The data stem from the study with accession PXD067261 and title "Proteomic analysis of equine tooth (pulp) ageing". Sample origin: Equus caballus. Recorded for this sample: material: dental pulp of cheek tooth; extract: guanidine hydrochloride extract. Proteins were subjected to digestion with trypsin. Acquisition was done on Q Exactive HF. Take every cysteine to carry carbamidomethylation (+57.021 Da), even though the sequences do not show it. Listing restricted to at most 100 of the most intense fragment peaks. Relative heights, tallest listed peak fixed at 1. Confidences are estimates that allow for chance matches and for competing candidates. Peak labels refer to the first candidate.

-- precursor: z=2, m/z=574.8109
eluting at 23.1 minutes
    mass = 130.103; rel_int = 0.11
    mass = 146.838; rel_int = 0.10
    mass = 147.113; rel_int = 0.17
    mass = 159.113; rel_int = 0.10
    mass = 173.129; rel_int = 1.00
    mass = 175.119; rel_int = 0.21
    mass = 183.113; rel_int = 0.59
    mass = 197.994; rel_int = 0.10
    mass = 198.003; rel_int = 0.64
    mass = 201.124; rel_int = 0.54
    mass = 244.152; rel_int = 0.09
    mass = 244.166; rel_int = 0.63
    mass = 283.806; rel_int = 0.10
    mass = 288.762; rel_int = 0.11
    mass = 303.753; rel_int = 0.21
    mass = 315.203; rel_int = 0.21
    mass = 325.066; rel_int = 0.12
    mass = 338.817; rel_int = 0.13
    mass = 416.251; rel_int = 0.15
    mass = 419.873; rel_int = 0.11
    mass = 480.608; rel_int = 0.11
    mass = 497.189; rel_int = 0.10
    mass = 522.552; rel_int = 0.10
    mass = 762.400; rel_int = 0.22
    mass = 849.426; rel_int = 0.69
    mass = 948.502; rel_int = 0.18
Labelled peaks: 147.113 (y1) | 244.166 (y2) | 315.203 (y3) | 416.251 (y4) | 762.400 (y8) | 849.426 (y9) | 948.502 (y10) | 201.124 (b2) | 183.113 (b2-H2O) | 173.129 (a2)
Best candidate: VTVSSASTTAPK, confident
Modifications: none
Molecular formula: C48H85N13O19
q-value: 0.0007
From protein: Immunoglobulin heavy constant mu (IGHM, A0A5F5PLA4)
Organism: Equus caballus
Termini: one end was not made by the enzyme
Residues the ladder does not order: V1-T2, S5-T8